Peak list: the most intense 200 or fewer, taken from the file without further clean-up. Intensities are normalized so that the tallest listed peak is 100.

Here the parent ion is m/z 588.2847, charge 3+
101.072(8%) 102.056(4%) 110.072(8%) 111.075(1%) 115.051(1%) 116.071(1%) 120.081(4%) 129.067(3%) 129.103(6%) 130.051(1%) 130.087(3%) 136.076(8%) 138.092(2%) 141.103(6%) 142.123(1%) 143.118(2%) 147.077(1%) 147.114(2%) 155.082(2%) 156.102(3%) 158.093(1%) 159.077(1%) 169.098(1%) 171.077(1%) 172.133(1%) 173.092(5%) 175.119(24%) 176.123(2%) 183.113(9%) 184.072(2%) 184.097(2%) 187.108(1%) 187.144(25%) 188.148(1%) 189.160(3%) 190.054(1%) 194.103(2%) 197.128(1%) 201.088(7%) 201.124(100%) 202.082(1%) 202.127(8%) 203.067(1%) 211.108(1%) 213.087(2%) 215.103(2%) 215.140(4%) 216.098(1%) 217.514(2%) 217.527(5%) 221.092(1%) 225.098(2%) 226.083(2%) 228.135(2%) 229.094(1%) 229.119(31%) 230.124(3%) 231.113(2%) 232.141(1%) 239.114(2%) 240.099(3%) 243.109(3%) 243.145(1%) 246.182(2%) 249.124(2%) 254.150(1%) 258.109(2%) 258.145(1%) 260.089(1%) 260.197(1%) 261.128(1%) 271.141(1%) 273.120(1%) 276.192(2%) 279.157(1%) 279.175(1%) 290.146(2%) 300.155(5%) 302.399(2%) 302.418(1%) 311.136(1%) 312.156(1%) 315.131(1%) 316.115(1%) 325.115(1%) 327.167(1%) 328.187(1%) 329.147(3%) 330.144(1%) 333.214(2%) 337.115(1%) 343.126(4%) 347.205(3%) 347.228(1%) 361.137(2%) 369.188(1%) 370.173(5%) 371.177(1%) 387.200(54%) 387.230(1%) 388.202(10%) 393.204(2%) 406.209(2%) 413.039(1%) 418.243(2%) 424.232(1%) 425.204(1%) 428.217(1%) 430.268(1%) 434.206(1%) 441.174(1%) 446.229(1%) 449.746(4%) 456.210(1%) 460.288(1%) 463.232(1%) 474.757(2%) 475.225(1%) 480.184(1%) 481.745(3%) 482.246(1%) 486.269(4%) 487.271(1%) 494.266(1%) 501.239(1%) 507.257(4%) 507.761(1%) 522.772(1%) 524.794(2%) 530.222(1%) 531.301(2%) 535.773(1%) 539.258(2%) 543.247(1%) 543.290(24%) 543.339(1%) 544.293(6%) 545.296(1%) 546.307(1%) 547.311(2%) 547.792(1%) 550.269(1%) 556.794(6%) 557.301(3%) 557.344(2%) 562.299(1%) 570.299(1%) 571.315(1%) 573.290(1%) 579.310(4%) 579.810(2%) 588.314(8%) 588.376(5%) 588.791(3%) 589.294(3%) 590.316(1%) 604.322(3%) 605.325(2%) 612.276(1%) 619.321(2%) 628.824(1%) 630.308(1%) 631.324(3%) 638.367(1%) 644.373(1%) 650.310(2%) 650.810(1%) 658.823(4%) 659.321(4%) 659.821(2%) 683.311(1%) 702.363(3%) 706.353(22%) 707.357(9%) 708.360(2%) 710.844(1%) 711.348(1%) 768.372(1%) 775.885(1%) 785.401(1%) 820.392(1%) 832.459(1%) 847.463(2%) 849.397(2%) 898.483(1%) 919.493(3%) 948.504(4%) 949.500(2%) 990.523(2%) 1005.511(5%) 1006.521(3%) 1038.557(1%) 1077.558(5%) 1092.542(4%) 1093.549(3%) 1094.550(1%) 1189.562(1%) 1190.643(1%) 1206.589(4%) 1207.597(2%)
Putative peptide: DLAEQNSGK[GG]YGVPDR [very high, 99%]
Mass error: +2.3 ppm | Share of listed intensity explained: 58% | Cleavages seen: 11 of 14 | Observed mass: 1761.832 Da
Peak annotations:
ion	m/z
y1	175.12
y2	290.15
y3	387.20
y3^2	194.10
y4	486.27
y5	543.29
y6	706.35
y8	1005.51
y9	1092.54
y10	1206.59
b2	229.12
b3	300.16
y1-17	158.09
y2-17	273.12
y3-18	369.19
y3-17	370.17
y10-17	1189.56
y11-18^2	658.82
b2-18	211.11
a2	201.12
internal AE-28	173.09
internal NS-18	184.07
internal VP	197.13
internal AE	201.09
internal NS	202.08
internal PD	213.09
internal YG	221.09
internal EQ-18	240.10
internal QN	243.11
internal GVP	254.15
internal EQ	258.11
internal AEQ-18	311.14
internal VPD	312.16
internal AEQ	329.15
internal QNS	330.14
internal K[GG]Y	406.21
internal GK[GG]Y	463.23
internal NSGK[GG]	501.24
internal K[GG]YGV	562.30
imm Q	101.07
imm E	102.06
imm Y	136.08
y1 iso1	176.12
a2 iso1	202.13
b2 iso1	230.12
y3-17 iso1	371.18
y3 iso1	388.20
y4 iso1	487.27
y5 iso1	544.29
y5 iso2	545.30
y11-18^2 iso1	659.32
y11-18^2 iso2	659.82
y6 iso1	707.36
y6 iso2	708.36
y8 iso1	1006.52
y9 iso1	1093.55
y9 iso2	1094.55
y10 iso1	1207.60

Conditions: Sampled organism(s): Homo sapiens. Recorded for this sample: strain: U2OS; material: cells; treatment: MG132 (proteasome inhibitor); dose: 10 µM; time: 4 h; medium: DMEM with 10% fetal bovine serum; extract: diGly (K-ε-GG) antibody enrichment; fraction: pool P2. Proteins were subjected to digestion with trypsin. Recorded with HCD fragmentation (instrument: Q Exactive).